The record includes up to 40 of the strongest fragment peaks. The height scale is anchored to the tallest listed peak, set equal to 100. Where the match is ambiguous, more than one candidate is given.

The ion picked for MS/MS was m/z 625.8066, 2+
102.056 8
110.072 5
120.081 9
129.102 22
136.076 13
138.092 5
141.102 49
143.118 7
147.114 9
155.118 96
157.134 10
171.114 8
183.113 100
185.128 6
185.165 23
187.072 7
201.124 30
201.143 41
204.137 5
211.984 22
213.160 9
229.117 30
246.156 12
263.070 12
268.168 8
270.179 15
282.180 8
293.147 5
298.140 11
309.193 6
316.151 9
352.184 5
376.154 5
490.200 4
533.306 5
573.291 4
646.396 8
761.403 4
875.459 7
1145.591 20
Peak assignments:
b2 263.070
b3 376.154
b4 490.200
y5 533.306
y6 646.396
y7 761.403
y8 875.459
Possible sequences: {"M[Oxidation]DINDISITGR": "90%"}
PTMs: oxidation on M1
Molecular formula: C50H87N15O20S
Precursor error: +1.1 ppm
Intensity explained: 7%
Bonds covered: 5 of 10
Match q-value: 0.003
Organism: Bacillus subtilis
Residues the ladder does not order: M1-D2, S7-R11

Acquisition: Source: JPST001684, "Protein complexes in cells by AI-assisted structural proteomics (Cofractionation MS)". The biological source of the sample is Bacillus subtilis subsp. subtilis str. 168. Conditions of this sample: strain: 168. The digest was prepared with trypsin. Spectra from Q Exactive.